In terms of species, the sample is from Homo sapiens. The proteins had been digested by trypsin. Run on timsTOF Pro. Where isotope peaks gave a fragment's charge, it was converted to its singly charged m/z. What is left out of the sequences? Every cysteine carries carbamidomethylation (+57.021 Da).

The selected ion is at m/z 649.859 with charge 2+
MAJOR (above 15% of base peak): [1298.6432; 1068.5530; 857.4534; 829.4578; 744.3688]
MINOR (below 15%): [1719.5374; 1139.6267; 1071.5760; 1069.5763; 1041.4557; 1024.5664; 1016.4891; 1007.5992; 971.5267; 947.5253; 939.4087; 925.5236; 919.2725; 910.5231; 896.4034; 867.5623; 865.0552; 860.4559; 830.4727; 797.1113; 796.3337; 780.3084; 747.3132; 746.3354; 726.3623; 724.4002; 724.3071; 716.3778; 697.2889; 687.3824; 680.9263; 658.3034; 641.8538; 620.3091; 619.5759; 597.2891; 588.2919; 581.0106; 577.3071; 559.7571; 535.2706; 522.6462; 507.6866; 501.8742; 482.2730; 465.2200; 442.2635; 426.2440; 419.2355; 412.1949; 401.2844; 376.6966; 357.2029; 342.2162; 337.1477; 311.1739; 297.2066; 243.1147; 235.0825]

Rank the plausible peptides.
IRPN[+0.9840]DFIPNVI (good, 95%)

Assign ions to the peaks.
internal-PNV (311.1739); y4 (442.2635); b4 (482.2730); a6 (716.3778); b6-18 (726.3623); b6 (744.3688); a7 (829.4578); b7 (857.4534); b9 (1068.5530)

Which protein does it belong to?
Fibrinogen-like protein 1 (FGL1, Q08830), residues 302 to 312.

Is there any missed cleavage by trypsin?
None.

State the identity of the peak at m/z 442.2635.
The signal at m/z 442.2635 corresponds to y4, namely the last 4 residues (PNVI), charge 1+.